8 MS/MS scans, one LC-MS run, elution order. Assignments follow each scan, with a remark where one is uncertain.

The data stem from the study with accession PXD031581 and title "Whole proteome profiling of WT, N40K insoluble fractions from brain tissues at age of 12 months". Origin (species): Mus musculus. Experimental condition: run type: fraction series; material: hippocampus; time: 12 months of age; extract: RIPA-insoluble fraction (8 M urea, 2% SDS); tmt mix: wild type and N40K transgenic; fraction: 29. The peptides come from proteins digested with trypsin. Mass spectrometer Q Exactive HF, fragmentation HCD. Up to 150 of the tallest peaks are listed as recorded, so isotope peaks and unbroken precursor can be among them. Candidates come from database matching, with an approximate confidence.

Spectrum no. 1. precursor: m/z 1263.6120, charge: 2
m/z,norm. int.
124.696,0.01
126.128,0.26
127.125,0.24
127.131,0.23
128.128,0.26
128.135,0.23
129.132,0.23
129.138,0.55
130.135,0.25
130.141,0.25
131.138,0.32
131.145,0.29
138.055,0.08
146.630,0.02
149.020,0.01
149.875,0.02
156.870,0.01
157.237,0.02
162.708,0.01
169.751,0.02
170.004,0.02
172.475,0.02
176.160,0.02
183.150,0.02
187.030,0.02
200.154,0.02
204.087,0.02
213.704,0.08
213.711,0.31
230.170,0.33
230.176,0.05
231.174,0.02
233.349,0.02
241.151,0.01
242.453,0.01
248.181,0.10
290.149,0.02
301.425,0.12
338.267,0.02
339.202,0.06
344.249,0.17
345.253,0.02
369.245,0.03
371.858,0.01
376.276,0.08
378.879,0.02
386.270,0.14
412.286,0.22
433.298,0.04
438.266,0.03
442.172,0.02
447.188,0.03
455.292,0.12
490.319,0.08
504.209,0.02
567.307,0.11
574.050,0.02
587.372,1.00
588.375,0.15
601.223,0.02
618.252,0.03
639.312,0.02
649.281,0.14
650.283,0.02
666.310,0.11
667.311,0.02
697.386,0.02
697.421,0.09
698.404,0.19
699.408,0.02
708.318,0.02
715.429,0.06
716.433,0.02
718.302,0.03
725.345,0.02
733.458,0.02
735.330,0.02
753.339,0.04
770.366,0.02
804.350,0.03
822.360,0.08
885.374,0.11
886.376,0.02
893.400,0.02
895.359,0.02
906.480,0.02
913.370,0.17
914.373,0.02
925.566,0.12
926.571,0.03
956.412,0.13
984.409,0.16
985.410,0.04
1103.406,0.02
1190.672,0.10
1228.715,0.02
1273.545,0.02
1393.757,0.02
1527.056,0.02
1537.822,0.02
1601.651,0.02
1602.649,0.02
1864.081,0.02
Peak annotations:
m/z 376.276: y1
m/z 433.298: y2
m/z 490.319: y3
m/z 587.372: y4
m/z 715.429: y5
m/z 925.566: y7
m/z 386.270: b1
m/z 666.310: b3
m/z 753.339: b4
m/z 913.370: b5
m/z 984.409: b6
m/z 1601.651: b12
m/z 698.404: y5-NH3
m/z 649.281: b3-NH3
m/z 735.330: b4-H2O
m/z 895.359: b5-H2O
m/z 725.345: a4
m/z 885.374: a5
m/z 956.412: a6
m/z 339.202: PIQ internal
m/z 447.188: PGYE internal
m/z 504.209: PGYEG internal
m/z 618.252: PGYEGN internal
m/z 230.170: cleaved tag
m/z 126.128: tag reporter
m/z 127.125: tag reporter
m/z 127.131: tag reporter
m/z 128.128: tag reporter
m/z 128.135: tag reporter
m/z 129.132: tag reporter
m/z 129.138: tag reporter
m/z 130.135: tag reporter
m/z 130.141: tag reporter
m/z 131.138: tag reporter
m/z 131.145: tag reporter
m/z 231.174: cleaved tag iso1
m/z 588.375: y4 iso1
m/z 650.283: b3-NH3 iso1
m/z 667.311: b3 iso1
m/z 699.408: y5-NH3 iso1
m/z 716.433: y5 iso1
m/z 886.376: a5 iso1
m/z 914.373: b5 iso1
m/z 926.571: y7 iso1
m/z 985.410: b6 iso1
m/z 1602.649: b12 iso1
Match: [+229.1629]-RC[+47.9847]ESC[+57.0215]APGYEGNPIQPGGK[+229.1629]
How sure: 90%
Could also be: none
Precursor mass error: +2.0 ppm
Residues the ladder does not order: C2-E3, P7-N12, P13-I14

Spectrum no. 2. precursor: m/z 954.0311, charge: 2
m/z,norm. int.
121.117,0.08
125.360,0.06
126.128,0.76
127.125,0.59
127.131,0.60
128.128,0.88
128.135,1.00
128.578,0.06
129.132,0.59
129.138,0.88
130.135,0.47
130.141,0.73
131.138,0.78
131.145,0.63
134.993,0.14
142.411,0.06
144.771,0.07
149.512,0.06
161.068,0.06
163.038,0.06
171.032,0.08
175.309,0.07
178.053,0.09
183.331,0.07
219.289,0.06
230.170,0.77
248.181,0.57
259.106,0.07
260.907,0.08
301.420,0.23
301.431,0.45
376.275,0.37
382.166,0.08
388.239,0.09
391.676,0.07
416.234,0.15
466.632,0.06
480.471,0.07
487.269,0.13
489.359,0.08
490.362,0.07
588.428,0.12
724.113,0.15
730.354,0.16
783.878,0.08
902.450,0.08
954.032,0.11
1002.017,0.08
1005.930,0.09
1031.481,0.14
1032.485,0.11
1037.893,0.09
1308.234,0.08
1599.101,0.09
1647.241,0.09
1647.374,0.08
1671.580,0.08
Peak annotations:
m/z 376.275: y1
m/z 489.359: y2
m/z 588.428: y3
m/z 416.234: b2
m/z 487.269: b3
m/z 730.354: b5
m/z 902.450: b7
m/z 1031.481: b8
m/z 388.239: a2
m/z 230.170: cleaved tag
m/z 126.128: tag reporter
m/z 127.125: tag reporter
m/z 127.131: tag reporter
m/z 128.128: tag reporter
m/z 128.135: tag reporter
m/z 129.132: tag reporter
m/z 129.138: tag reporter
m/z 130.135: tag reporter
m/z 130.141: tag reporter
m/z 131.138: tag reporter
m/z 131.145: tag reporter
m/z 1032.485: b8 iso1
Match: [+229.1629]-GEAENATEVSTVLK[+229.1629] with an M+1 precursor
How sure: 99%
Could also be: none
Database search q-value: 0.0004
Residues the ladder does not order: G1-E2, E4-N5, A6-T7, V9-T11

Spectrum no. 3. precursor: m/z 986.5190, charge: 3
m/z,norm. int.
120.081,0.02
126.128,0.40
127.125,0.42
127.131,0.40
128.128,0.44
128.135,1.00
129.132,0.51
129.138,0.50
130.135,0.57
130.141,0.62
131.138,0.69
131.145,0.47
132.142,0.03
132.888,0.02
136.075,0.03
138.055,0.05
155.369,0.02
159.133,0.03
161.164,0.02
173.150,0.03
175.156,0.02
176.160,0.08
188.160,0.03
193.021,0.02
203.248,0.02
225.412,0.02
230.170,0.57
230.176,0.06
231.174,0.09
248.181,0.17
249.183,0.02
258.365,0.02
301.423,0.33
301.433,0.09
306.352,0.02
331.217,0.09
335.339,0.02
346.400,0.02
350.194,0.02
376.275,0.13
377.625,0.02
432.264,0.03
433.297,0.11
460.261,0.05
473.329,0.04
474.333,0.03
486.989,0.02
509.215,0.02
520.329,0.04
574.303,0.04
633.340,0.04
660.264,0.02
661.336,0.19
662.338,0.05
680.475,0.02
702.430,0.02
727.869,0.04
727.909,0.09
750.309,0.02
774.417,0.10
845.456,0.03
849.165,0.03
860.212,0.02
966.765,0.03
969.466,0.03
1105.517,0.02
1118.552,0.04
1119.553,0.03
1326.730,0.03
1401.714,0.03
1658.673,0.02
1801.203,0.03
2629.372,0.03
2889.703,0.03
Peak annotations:
m/z 376.275: y1
m/z 433.297: y2
m/z 520.329: y3
m/z 331.217: b1
m/z 460.261: b2
m/z 574.303: b3
m/z 661.336: b4
m/z 774.417: b5
m/z 845.456: b6
m/z 1118.552: b9
m/z 432.264: a2
m/z 633.340: a4
m/z 230.170: cleaved tag
m/z 126.128: tag reporter
m/z 127.125: tag reporter
m/z 127.131: tag reporter
m/z 128.128: tag reporter
m/z 128.135: tag reporter
m/z 129.132: tag reporter
m/z 129.138: tag reporter
m/z 130.135: tag reporter
m/z 130.141: tag reporter
m/z 131.138: tag reporter
m/z 131.145: tag reporter
m/z 132.142: tag reporter iso1
m/z 231.174: cleaved tag iso1
m/z 662.338: b4 iso1
m/z 1119.553: b9 iso1
Match: [+229.1629]-TENSLASGEASAMK[+229.1629]EETELSGK[+229.1629] with an M+1 precursor
How sure: 90%
Could also be: none
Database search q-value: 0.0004
Residues the ladder does not order: S7-E9, A10-L19

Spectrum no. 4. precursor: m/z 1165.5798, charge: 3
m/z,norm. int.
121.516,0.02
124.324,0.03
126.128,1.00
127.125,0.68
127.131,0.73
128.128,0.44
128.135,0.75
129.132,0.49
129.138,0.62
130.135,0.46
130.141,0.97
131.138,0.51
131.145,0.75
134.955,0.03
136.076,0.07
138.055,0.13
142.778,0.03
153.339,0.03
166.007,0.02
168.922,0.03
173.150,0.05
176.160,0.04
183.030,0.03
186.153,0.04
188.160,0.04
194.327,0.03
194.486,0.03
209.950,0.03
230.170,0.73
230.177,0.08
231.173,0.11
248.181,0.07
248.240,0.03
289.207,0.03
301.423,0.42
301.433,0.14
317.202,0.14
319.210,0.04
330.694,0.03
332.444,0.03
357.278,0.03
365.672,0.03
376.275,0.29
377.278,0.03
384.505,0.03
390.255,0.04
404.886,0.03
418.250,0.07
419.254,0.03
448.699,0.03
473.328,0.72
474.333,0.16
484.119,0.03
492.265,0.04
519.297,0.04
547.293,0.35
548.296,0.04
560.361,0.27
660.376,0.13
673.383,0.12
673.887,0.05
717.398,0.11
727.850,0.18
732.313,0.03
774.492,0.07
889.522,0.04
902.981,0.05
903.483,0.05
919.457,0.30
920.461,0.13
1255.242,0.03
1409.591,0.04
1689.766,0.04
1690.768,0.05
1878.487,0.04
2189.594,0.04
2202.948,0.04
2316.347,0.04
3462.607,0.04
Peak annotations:
m/z 376.275: y1
m/z 473.328: y2
m/z 560.361: y3
m/z 774.492: y5
m/z 889.522: y6
m/z 902.981: y15^2
m/z 317.202: b1
m/z 418.250: b2
m/z 547.293: b3
m/z 660.376: b4
m/z 717.398: b5
m/z 919.457: b7
m/z 1689.766: b13
m/z 289.207: a1
m/z 390.255: a2
m/z 519.297: a3
m/z 136.076: Imm-Y
m/z 230.170: cleaved tag
m/z 126.128: tag reporter
m/z 127.125: tag reporter
m/z 127.131: tag reporter
m/z 128.128: tag reporter
m/z 128.135: tag reporter
m/z 129.132: tag reporter
m/z 129.138: tag reporter
m/z 130.135: tag reporter
m/z 130.141: tag reporter
m/z 131.138: tag reporter
m/z 131.145: tag reporter
m/z 231.173: cleaved tag iso1
m/z 377.278: y1 iso1
m/z 419.254: b2 iso1
m/z 474.333: y2 iso1
m/z 548.296: b3 iso1
m/z 903.483: y15^2 iso1
m/z 920.461: b7 iso1
m/z 1690.768: b13 iso1
Match: [+229.1629]-STELGSDYYELSDSRGSAQESLDTISPK[+229.1629] with an M+1 precursor
How sure: 90%
Could also be: none
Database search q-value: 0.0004
Residues the ladder does not order: S6-D7, Y8-D13, S14-L22, T24-I25

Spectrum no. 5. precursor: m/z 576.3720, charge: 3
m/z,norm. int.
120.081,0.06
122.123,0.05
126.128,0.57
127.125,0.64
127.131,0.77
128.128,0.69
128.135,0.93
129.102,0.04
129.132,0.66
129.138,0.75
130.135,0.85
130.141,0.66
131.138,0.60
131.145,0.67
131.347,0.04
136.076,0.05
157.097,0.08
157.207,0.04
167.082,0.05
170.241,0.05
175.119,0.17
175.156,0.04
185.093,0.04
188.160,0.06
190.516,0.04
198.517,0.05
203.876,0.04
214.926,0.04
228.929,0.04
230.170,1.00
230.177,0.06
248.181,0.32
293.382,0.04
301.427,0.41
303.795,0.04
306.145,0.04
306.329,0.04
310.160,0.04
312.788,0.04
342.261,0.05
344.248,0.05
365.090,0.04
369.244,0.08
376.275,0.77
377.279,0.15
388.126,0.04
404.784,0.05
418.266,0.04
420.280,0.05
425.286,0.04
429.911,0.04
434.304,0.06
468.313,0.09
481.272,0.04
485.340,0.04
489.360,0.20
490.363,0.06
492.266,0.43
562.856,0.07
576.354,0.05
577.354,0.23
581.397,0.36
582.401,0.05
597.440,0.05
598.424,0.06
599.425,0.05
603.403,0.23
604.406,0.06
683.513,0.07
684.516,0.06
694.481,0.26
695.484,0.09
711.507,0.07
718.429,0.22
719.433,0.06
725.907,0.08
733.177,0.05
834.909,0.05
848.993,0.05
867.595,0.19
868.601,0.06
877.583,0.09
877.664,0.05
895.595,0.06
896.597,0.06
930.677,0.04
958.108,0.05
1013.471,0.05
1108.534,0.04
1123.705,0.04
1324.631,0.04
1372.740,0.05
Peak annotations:
m/z 376.275: y1
m/z 489.360: y2
m/z 603.403: y3
m/z 718.429: y4
m/z 485.340: b2
m/z 598.424: b3
m/z 711.507: b4
m/z 404.784: b5^2
m/z 895.595: b6
m/z 1123.705: b8
m/z 468.313: b2-NH3
m/z 581.397: b3-NH3
m/z 694.481: b4-NH3
m/z 877.583: b6-H2O
m/z 683.513: a4
m/z 867.595: a6
m/z 230.170: cleaved tag
m/z 126.128: tag reporter
m/z 127.125: tag reporter
m/z 127.131: tag reporter
m/z 128.128: tag reporter
m/z 128.135: tag reporter
m/z 129.132: tag reporter
m/z 129.138: tag reporter
m/z 130.135: tag reporter
m/z 130.141: tag reporter
m/z 131.138: tag reporter
m/z 131.145: tag reporter
m/z 377.279: y1 iso1
m/z 490.363: y2 iso1
m/z 582.401: b3-NH3 iso1
m/z 599.425: b3 iso1
m/z 604.406: y3 iso1
m/z 684.516: a4 iso1
m/z 695.484: b4-NH3 iso1
m/z 719.433: y4 iso1
m/z 868.601: a6 iso1
m/z 896.597: b6 iso1
Match: [+229.1629]-RVILPSIDNIK[+229.1629] with an M+1 precursor
How sure: 99%
Could also be: none
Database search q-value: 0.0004
Residues the ladder does not order: R1-V2

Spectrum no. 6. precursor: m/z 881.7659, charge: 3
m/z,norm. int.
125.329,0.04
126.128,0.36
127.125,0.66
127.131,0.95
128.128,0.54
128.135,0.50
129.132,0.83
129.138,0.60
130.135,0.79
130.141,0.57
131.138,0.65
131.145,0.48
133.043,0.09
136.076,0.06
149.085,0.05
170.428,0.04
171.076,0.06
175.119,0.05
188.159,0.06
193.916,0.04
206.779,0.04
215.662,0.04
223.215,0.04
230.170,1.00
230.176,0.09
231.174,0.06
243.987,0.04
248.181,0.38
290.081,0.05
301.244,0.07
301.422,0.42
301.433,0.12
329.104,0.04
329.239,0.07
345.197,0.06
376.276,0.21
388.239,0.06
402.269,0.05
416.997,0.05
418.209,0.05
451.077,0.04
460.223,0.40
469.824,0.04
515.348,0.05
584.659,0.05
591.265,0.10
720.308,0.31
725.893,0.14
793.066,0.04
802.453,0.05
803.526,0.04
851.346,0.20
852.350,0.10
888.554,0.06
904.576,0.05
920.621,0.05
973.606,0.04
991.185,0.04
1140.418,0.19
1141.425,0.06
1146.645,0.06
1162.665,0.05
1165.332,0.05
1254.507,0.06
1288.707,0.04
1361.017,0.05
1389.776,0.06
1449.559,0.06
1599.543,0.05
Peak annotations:
m/z 376.276: y1
m/z 803.526: y5
m/z 402.269: y5^2
m/z 904.576: y6
m/z 1162.665: y8
m/z 1389.776: y10
m/z 345.197: b1
m/z 460.223: b2
m/z 591.265: b3
m/z 720.308: b4
m/z 851.346: b5
m/z 1140.418: b7
m/z 515.348: y2-NH3
m/z 133.043: Imm-C(cam)
m/z 230.170: cleaved tag
m/z 126.128: tag reporter
m/z 127.125: tag reporter
m/z 127.131: tag reporter
m/z 128.128: tag reporter
m/z 128.135: tag reporter
m/z 129.132: tag reporter
m/z 129.138: tag reporter
m/z 130.135: tag reporter
m/z 130.141: tag reporter
m/z 131.138: tag reporter
m/z 131.145: tag reporter
m/z 231.174: cleaved tag iso1
m/z 852.350: b5 iso1
m/z 1141.425: b7 iso1
Match: [+229.1629]-DDMEMC[+57.0215]ELNLEETGLTRK[+229.1629] with an M+1 precursor
How sure: 80%
Could also be: [+229.1629]-DDMEMC[+57.0215]ELN[+0.9840]LEETGLTRK[+229.1629], 20%
The extra dalton could be deamidation or an isotope peak.

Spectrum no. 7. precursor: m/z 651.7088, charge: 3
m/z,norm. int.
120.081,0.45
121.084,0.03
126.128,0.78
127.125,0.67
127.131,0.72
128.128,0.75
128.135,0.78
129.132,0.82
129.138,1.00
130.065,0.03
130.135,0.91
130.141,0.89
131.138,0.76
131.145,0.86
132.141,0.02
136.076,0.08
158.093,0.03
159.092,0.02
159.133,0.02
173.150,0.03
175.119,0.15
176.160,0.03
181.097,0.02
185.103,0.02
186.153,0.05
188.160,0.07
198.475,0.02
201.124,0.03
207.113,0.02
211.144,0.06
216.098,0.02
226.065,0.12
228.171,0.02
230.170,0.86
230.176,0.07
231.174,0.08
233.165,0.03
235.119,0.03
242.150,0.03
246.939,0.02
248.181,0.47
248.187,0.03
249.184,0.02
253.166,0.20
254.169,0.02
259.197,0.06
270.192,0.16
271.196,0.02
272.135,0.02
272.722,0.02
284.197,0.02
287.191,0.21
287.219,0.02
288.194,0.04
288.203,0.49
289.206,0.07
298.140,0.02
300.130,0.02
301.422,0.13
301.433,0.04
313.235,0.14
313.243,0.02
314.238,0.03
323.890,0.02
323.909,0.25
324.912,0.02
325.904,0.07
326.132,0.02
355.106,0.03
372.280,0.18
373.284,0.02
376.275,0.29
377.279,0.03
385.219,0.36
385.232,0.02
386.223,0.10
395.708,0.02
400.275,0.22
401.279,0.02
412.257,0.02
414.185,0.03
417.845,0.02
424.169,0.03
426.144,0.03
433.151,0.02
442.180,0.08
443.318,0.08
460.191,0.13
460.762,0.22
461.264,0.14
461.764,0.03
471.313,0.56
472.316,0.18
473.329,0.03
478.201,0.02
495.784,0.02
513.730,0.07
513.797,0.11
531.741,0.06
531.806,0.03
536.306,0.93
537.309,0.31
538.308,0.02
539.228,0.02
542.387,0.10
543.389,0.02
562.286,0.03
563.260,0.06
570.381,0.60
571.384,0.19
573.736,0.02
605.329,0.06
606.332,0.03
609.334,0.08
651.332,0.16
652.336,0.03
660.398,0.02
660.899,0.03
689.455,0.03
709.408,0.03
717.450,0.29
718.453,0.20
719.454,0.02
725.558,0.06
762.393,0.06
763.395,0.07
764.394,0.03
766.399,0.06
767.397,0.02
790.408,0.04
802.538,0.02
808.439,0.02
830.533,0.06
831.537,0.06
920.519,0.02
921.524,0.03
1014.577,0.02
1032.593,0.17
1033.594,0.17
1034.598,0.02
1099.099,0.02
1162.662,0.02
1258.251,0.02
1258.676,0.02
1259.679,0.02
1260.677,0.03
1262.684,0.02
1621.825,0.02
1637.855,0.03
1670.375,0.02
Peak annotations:
m/z 376.275: y1
m/z 536.306: y2
m/z 920.519: y5
m/z 460.762: y5^2
m/z 287.191: b1
m/z 400.275: b2
m/z 471.313: b3
m/z 570.381: b4
m/z 717.450: b5
m/z 830.533: b6
m/z 1032.593: b8
m/z 790.408: y4-NH3
m/z 395.708: y4-NH3^2
m/z 609.334: y8-H2O^2
m/z 1014.577: b8-H2O
m/z 259.197: a1
m/z 372.280: a2
m/z 443.318: a3
m/z 542.387: a4
m/z 689.455: a5
m/z 802.538: a6
m/z 201.124: IS internal
m/z 270.192: IR internal
m/z 272.135: RN[+0.9840] internal
m/z 284.197: LAV internal
m/z 385.219: DIR internal
m/z 120.081: Imm-F
m/z 230.170: cleaved tag
m/z 126.128: tag reporter
m/z 127.125: tag reporter
m/z 127.131: tag reporter
m/z 128.128: tag reporter
m/z 128.135: tag reporter
m/z 129.132: tag reporter
m/z 129.138: tag reporter
m/z 130.135: tag reporter
m/z 130.141: tag reporter
m/z 131.138: tag reporter
m/z 131.145: tag reporter
m/z 121.084: Imm-F iso1
m/z 132.141: tag reporter iso1
m/z 231.174: cleaved tag iso1
m/z 271.196: IR internal iso1
m/z 288.194: b1 iso1
m/z 373.284: a2 iso1
m/z 377.279: y1 iso1
m/z 386.223: DIR internal iso1
m/z 401.279: b2 iso1
m/z 461.264: y5^2 iso1
m/z 461.764: y5^2 iso2
m/z 472.316: b3 iso1
m/z 537.309: y2 iso1
m/z 538.308: y2 iso2
m/z 543.389: a4 iso1
m/z 571.384: b4 iso1
m/z 718.453: b5 iso1
m/z 719.454: b5 iso2
m/z 831.537: b6 iso1
m/z 921.524: y5 iso1
m/z 1033.594: b8 iso1
m/z 1034.598: b8 iso2
Match: [+229.1629]-GLAVFISDIRN[+0.9840]C[+57.0215]K[+229.1629] with an M+1 precursor
How sure: 90%
Could also be: none
Residues the ladder does not order: S7-D8, I9-N11

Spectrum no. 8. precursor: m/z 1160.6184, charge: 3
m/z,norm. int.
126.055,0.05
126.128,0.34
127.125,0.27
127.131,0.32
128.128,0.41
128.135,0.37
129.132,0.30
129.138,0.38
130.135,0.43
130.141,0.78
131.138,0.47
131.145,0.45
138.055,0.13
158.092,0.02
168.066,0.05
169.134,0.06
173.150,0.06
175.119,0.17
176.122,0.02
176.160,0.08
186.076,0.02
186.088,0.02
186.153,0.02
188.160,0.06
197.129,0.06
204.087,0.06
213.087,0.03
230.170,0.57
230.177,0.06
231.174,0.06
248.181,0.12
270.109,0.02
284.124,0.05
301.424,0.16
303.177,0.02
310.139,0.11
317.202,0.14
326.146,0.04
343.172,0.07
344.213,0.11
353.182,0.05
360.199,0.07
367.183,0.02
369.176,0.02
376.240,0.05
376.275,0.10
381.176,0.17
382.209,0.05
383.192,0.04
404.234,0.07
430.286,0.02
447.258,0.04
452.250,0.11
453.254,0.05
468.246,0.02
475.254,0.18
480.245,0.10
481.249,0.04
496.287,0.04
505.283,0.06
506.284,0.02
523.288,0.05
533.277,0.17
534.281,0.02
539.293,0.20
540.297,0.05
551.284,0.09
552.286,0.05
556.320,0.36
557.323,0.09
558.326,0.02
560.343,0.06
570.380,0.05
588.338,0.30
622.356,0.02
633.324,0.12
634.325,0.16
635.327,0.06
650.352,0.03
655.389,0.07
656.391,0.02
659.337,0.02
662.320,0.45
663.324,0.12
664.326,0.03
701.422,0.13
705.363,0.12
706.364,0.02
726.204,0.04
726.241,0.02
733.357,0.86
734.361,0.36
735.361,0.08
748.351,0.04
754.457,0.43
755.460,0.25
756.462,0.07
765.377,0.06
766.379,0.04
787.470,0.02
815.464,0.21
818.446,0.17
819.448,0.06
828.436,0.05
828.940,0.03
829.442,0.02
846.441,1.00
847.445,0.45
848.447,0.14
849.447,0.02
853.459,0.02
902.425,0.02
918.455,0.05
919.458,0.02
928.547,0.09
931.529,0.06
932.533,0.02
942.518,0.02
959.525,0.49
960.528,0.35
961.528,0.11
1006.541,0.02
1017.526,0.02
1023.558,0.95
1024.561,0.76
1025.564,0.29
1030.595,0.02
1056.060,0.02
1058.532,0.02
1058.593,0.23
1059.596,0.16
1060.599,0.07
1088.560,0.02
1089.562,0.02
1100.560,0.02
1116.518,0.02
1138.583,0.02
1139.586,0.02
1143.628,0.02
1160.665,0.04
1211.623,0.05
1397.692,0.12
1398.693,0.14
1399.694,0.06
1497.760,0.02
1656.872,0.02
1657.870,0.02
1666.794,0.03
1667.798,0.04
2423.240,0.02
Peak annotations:
m/z 175.119: y1
m/z 303.177: y2
m/z 360.199: y3
m/z 556.320: y5
m/z 655.389: y6
m/z 754.457: y7
m/z 1023.558: y10
m/z 1138.583: y11
m/z 828.436: y13^2
m/z 1056.060: y18^2
m/z 317.202: b1
m/z 404.234: b2
m/z 533.277: b3
m/z 662.320: b4
m/z 733.357: b5
m/z 846.441: b6
m/z 959.525: b7
m/z 1058.593: b8
m/z 158.092: y1-NH3
m/z 343.172: y3-NH3
m/z 539.293: y5-NH3
m/z 1006.541: y10-NH3
m/z 376.240: a2
m/z 505.283: a3
m/z 634.325: a4
m/z 705.363: a5
m/z 818.446: a6
m/z 931.529: a7
m/z 1030.595: a8
m/z 169.134: VP-CO internal
m/z 186.088: GQ internal
m/z 197.129: VP internal
m/z 213.087: PD internal
m/z 270.109: DPG internal
m/z 284.124: PDA internal
m/z 310.139: PPD internal
m/z 369.176: PGDV internal
m/z 381.176: PPDA internal
m/z 382.209: PVGQ internal
m/z 383.192: PDAV internal
m/z 468.246: PGDVV internal
m/z 480.245: PPDAV internal
m/z 551.284: PPDAVA internal
m/z 633.324: DC[+57.0215]K[+229.1629] internal
m/z 748.351: DC[+57.0215]K[+229.1629]D internal
m/z 230.170: cleaved tag
m/z 126.128: tag reporter
m/z 127.125: tag reporter
m/z 127.131: tag reporter
m/z 128.128: tag reporter
m/z 128.135: tag reporter
m/z 129.132: tag reporter
m/z 129.138: tag reporter
m/z 130.135: tag reporter
m/z 130.141: tag reporter
m/z 131.138: tag reporter
m/z 131.145: tag reporter
m/z 176.122: y1 iso1
m/z 231.174: cleaved tag iso1
m/z 481.249: PPDAV internal iso1
m/z 506.284: a3 iso1
m/z 534.281: b3 iso1
m/z 540.297: y5-NH3 iso1
m/z 552.286: PPDAVA internal iso1
m/z 557.323: y5 iso1
m/z 558.326: y5 iso2
m/z 635.327: a4 iso1
m/z 656.391: y6 iso1
m/z 663.324: b4 iso1
m/z 664.326: b4 iso2
m/z 706.364: a5 iso1
m/z 734.361: b5 iso1
m/z 735.361: b5 iso2
m/z 755.460: y7 iso1
m/z 756.462: y7 iso2
m/z 819.448: a6 iso1
m/z 828.940: y13^2 iso1
m/z 829.442: y13^2 iso2
m/z 847.445: b6 iso1
m/z 848.447: b6 iso2
m/z 849.447: b6 iso3
m/z 932.533: a7 iso1
m/z 960.528: b7 iso1
m/z 961.528: b7 iso2
m/z 1024.561: y10 iso1
m/z 1025.564: y10 iso2
m/z 1059.596: b8 iso1
m/z 1060.599: b8 iso2
m/z 1139.586: y11 iso1
Match: [+229.1629]-SSEEALIVPPDAVAVDC[+57.0215]K[+229.1629]DPGDVVPVGQR with an M+2 precursor
How sure: 99%
Could also be: none
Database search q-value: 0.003
Residues the ladder does not order: P9-D11, A12-D16, C17-K18, P20-D22, P25-V26